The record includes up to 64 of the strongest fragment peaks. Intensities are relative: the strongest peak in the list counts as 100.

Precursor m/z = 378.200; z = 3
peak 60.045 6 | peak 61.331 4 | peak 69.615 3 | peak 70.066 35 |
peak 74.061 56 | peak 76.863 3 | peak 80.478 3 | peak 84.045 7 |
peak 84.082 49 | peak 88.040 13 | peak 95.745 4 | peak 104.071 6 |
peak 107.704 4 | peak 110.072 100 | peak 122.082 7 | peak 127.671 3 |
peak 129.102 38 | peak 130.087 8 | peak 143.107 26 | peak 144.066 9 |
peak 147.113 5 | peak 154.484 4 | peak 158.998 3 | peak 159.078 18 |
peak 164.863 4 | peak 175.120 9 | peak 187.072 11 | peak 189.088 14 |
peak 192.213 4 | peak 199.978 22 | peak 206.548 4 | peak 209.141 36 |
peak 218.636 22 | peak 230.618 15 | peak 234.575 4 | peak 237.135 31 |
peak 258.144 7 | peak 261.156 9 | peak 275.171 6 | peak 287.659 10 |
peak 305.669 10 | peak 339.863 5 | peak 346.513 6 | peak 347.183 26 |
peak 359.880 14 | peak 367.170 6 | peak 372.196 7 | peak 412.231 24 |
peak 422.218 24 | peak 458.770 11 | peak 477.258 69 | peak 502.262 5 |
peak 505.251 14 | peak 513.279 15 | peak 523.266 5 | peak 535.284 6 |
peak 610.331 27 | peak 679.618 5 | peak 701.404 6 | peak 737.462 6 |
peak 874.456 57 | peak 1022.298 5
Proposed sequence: HVQGTPTHQK, very strong
Protein: Chromodomain-helicase-DNA-binding protein 9 (CHD9, Q3L8U1)
Protein positions: 55-64
Residues whose order the peaks leave open: H1-V2, Q3-G4
Fragment assignments:
110.072  immonium H
74.061  y(1)^2
84.082  immonium K-17
129.102  y(1)-18
209.141  a(2)
70.066  immonium P
237.135  b(2)
610.331  y(5)
347.183  b(3)-18
422.218  b(4)
412.231  y(3)
159.078  GT internal
513.279  y(4)
505.251  b(5)-18
305.669  y(5)^2
130.087  y(1)-17
84.045  immonium Q-17
258.144  y(2)-17
372.196  precursor-18^3
367.170  THQ internal
275.171  y(2)
523.266  b(5)
147.113  y(1)

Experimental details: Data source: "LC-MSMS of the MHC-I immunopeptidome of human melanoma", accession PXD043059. The sample derives from Homo sapiens. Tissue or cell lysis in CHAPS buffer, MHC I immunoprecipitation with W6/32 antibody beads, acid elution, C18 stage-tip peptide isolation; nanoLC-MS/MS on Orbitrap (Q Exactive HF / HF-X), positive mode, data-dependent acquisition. Prep note: protease digestion skipped.